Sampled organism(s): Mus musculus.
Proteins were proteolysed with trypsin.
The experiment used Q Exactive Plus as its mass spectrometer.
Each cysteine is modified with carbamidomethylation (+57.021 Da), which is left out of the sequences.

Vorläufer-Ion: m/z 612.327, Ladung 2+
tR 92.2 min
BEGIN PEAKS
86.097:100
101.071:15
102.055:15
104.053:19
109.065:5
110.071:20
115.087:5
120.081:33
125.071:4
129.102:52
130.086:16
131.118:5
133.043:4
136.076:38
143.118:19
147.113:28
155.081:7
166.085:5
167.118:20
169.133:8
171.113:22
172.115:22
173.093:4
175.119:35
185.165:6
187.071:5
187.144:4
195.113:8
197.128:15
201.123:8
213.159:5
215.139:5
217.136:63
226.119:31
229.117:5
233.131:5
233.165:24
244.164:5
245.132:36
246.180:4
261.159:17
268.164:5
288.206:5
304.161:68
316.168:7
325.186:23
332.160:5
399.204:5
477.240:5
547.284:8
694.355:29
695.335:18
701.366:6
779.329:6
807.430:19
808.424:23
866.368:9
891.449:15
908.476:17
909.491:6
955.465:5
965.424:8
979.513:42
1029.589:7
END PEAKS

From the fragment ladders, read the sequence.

Precursor at m/z 612.327 and 2+, hence neutral mass 1222.639 Da.

Starting from water plus a proton (19.018), the y series reads from the C-terminus:
y1 175.119: +156.101 = R
y2 304.161: +129.042 = E
y4 547.284: +243.123 = possibly D + K, or R + S
y5 694.355: +147.071 = F
y6 807.430: +113.075 = L/I
y7 908.476: +101.046 = T
y8 979.513: +71.037 = A
Last y ion to MH+: 244.13 = possibly F + P, or L/I + M

b series, read from the N-terminus, starting from a proton (1.007):
b2 245.132: +244.125 = possibly F + P, or L/I + M
b3 316.168: +71.036 = A

Partial sequence: (244.125 Da)ATLF(243.123 Da)ER. Leu and Ile weigh the same, so both are written L.

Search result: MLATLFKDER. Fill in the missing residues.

- ML: calculated 244.125, observed 244.125
- KD: calculated 243.122, observed 243.123
Peptide mass: 1222.638 Da (calculated).

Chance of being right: 0.99
Explained peaks:
L/I immonium: 86.10
y2: 304.16
a2: 217.14
y8: 979.51
b2: 245.13
y1: 175.12
F immonium: 120.08
y5: 694.36
internal LF-CO: 233.17
M immonium: 104.05
y6: 807.43
internal LF: 261.16
y7: 908.48
internal TL-H2O: 197.13
y7-NH3: 891.45
E immonium: 102.06
y4: 547.28
internal AT-H2O: 155.08
b3: 316.17
b4-H2O: 399.20
internal TL: 215.14
internal TL-CO: 187.14
internal AT: 173.09